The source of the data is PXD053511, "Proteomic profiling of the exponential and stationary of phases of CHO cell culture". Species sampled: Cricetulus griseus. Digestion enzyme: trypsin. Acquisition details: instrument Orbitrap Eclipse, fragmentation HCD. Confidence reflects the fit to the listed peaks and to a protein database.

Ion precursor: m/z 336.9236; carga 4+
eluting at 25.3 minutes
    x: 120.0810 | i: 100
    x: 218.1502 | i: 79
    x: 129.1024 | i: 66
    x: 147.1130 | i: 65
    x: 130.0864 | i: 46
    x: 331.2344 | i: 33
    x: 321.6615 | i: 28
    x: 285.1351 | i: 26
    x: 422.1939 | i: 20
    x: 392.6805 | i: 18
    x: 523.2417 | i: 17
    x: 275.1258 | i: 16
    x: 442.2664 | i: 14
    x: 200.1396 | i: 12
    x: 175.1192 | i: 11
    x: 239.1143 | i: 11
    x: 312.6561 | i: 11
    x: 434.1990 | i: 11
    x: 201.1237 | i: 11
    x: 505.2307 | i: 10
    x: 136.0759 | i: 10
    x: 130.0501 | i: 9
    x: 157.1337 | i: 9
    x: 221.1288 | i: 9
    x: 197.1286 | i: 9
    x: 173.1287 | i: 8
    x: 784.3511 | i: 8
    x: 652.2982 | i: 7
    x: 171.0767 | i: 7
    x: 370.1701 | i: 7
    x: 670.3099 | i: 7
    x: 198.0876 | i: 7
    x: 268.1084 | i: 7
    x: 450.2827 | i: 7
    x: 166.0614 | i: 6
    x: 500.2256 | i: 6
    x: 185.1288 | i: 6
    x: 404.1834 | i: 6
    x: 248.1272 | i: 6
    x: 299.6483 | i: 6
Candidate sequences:
- FHHTFNTEIAK: 99%
Mods: none | Chemical formula: C62H89N17O17 | Precursor mass error: +2.3 ppm | Backbone bonds with an ion: 8 of 10 | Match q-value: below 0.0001 | Observed mass: 1343.665 Da | Order not shown by the fragments: F1-H2, T7-E8
Annotation: 147.1130 (y1), 218.1502 (y2), 331.2344 (y3), 285.1351 (b2), 422.1939 (b3), 523.2417 (b4), 670.3099 (b5), 784.3511 (b6), 392.6805 (b6^2+), 129.1024 (y1-H2O), 130.0864 (y1-NH3), 200.1396 (y2-H2O), 201.1237 (y2-NH3), 442.2664 (y4-H2O), 404.1834 (b3-H2O), 505.2307 (b4-H2O), 652.2982 (b5-H2O), 434.1990 (b7-H2O^2+), 157.1337 (internal IA-CO), 185.1288 (internal IA), 239.1143 (internal HT), 275.1258 (internal HH), 500.2256 (internal HTFN), 120.0810 (imm(F))